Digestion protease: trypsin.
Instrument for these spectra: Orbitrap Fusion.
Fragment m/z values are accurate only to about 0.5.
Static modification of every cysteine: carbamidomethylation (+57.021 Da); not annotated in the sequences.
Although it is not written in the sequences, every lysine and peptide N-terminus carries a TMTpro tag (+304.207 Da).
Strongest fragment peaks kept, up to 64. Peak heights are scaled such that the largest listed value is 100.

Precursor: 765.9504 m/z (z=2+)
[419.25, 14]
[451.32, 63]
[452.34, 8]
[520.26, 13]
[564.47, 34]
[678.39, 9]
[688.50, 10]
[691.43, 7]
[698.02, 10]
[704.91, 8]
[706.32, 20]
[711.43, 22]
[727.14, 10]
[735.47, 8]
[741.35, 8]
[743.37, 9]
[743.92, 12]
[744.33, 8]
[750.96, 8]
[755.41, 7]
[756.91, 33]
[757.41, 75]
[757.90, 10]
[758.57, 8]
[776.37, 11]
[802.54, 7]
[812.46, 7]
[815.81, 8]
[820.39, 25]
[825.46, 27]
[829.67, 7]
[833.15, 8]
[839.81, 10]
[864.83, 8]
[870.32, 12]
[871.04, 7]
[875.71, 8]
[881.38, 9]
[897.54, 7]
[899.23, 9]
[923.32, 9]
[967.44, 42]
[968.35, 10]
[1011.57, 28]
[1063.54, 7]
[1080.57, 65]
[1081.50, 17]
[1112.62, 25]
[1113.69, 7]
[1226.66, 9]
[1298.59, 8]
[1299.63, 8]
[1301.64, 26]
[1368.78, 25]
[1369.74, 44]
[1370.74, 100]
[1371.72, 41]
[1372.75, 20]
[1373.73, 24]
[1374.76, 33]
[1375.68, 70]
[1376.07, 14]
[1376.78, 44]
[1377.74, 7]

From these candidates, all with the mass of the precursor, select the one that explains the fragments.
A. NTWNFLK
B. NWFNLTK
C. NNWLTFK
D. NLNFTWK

The answer is A. Matched b and y ions stand at 12 for A, 4 for B, 5 for C and 4 for D.

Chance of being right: 99%
Matched peaks:
| m/z | ion |
|---|---|
| 757.41 | precursor-H2O²⁺ |
| 1080.57 | b6 |
| 451.32 | y1 |
| 967.44 | b5 |
| 564.47 | y2 |
| 1011.57 | y5 |
| 825.46 | y4 |
| 1112.62 | y6 |
| 820.39 | b4 |
| 711.43 | y3 |
| 706.32 | b3 |
| 1081.50 | b6+i |
| 419.25 | b1 |
| 520.26 | b2 |
| 968.35 | b5+i |
| 678.39 | a3 |
| 452.34 | y1+i |
| 1063.54 | b6-NH3 |
| 1113.69 | y6+i |